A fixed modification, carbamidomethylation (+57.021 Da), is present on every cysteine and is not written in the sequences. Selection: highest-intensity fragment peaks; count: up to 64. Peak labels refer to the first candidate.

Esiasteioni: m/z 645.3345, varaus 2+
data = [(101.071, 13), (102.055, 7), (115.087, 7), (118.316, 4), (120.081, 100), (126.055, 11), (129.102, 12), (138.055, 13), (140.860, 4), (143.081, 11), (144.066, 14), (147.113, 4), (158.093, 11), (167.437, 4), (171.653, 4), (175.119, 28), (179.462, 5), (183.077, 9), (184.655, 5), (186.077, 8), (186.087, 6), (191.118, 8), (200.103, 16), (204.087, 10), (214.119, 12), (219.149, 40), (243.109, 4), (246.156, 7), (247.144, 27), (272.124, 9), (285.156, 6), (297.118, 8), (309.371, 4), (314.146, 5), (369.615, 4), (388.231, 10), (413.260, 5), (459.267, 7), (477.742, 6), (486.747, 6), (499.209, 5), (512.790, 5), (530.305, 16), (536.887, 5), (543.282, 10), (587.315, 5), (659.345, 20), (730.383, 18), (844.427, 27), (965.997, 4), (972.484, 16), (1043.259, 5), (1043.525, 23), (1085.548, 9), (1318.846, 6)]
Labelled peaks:
y1 +R: 175.119
y2 +A: 246.156
y4 +AA: 388.231
y5 +A: 459.267
y6 +A: 530.305
y7 +E: 659.345
y8 +A: 730.383
y9 +N: 844.427
y10 +Q: 972.484
y10++: 486.747
y11 +A: 1043.525
b2 +VF: 247.144
y1-NH3: 158.093
y10-H2O++: 477.742
a2: 219.149
int AA-CO: 115.087
int AA: 143.081
int NA: 186.087
int AQ: 200.103
int AAA: 214.119
int QN: 243.109
int AEA: 272.124
int AAAA: 285.156
int AQN: 314.146
Imm-Q: 101.071
Imm-E: 102.055
Imm-F: 120.081
Best candidate: VFAQNAEAAAAAR
How sure: 99%
Mods: none
Calculated mass: 1288.6524 Da
Error: +1.6 ppm
Explained intensity: 70%
Precursor neutral mass: 1288.654 Da
Order not shown by the fragments: V1-F2

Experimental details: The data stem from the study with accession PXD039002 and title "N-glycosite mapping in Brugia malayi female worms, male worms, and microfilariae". Source organism: Brugia malayi. The sample: material: whole worms; time: adult male; treatment: PNGase F deglycosylation in 18O water; extract: total tryptic peptides (no enrichment). Protease used: trypsin. The peptides were measured on Q Exactive.